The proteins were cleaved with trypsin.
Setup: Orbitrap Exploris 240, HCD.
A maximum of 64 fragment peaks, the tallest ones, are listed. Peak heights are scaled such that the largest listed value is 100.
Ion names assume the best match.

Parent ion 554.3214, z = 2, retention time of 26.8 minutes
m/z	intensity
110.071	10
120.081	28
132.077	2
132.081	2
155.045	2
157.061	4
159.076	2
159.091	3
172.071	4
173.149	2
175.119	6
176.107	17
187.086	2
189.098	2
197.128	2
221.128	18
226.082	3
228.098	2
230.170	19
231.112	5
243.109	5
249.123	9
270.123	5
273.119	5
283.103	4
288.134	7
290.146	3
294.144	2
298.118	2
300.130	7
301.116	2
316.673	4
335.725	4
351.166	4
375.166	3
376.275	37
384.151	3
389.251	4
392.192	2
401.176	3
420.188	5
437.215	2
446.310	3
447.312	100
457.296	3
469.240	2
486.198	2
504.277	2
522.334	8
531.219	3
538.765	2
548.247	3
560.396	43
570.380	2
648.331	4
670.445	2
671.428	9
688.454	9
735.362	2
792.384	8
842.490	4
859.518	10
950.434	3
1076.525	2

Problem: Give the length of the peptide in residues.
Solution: Residues: 8.

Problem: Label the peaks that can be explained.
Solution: y1 376.28, y2 447.31, y3 560.40, y4 688.45, y6 859.52, b2 249.12, b4 420.19, b5 548.25, y4-H2O 670.45, y4-NH3 671.43, y6-NH3 842.49, b2-H2O 231.11, b3-H2O 288.13, b5-NH3 531.22, a2 221.13, a4 392.19, internal TG 159.08, internal GN 172.07, internal NQ 243.11, internal TGN 273.12, internal GNQ 300.13, internal TGNQ 401.18, imm. F 120.08, whole tag 230.17

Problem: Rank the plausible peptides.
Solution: FTGNQIAK[TMT6plex]
Match confidence: 99%
Next best: n/a

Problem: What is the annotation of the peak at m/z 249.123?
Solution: Assignment for m/z 249.123: b2, i.e. the first 2 residues (FT), charge 1+.

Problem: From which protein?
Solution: Xylulose kinase (Xylb, Q3TNA1), residues 186 to 193.

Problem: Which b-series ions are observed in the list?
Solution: b2, b4 and b5.